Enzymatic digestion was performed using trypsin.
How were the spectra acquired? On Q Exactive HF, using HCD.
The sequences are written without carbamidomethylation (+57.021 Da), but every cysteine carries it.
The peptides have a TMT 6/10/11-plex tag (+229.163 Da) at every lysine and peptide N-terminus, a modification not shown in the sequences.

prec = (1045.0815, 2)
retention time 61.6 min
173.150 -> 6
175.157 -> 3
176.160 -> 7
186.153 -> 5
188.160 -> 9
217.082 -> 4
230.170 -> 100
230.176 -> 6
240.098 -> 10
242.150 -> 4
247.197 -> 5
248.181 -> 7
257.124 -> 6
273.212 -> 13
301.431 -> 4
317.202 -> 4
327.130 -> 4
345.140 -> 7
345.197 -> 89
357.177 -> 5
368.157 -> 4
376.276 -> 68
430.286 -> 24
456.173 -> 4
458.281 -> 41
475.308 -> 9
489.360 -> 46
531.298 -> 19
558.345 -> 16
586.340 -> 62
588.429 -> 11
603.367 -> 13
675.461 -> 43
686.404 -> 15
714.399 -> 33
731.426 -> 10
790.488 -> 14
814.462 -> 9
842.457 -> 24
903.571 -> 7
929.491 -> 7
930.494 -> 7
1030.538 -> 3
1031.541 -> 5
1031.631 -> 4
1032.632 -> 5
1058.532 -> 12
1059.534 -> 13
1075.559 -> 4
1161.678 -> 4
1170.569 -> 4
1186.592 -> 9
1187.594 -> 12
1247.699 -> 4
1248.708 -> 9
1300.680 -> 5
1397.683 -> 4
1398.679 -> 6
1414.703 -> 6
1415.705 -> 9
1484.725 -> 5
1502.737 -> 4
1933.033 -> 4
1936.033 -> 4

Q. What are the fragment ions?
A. 376.276 (y1 +K), 489.360 (y2 +L), 588.429 (y3 +V), 675.461 (y4 +S), 790.488 (y5 +D), 903.571 (y6 +L), 1031.631 (y7 +Q), 1247.699 (y9 +SE), 345.197 (b1 +D), 458.281 (b2 +L), 586.340 (b3 +Q), 714.399 (b4 +Q), 842.457 (b5 +Q), 929.491 (b6 +S), 1058.532 (b7 +E), 1186.592 (b8 +Q), 1414.703 (b10 +LD), 1397.683 (b10-NH3), 317.202 (a1), 430.286 (a2), 558.345 (a3), 686.404 (a4), 814.462 (a5), 1030.538 (a7), 217.082 (internal-SE), 242.150 (internal-LQ), 257.124 (internal-QQ), 327.130 (internal-QSE-H2O), 345.140 (internal-QSE), 357.177 (internal-QLD), 230.170 (whole tag), 930.494 (b6 isotope), 1032.632 (y7 isotope), 1059.534 (b7 isotope), 1187.594 (b8 isotope), 1398.679 (b10-NH3 isotope), 1415.705 (b10 isotope)

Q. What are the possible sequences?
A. DLQQQSEQLDSVLK
Probability: 0.99

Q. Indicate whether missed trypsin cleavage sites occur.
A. Zero.

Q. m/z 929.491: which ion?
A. What appears at m/z 929.491 is b6, namely the first 6 residues (DLQQQS), charge 1+.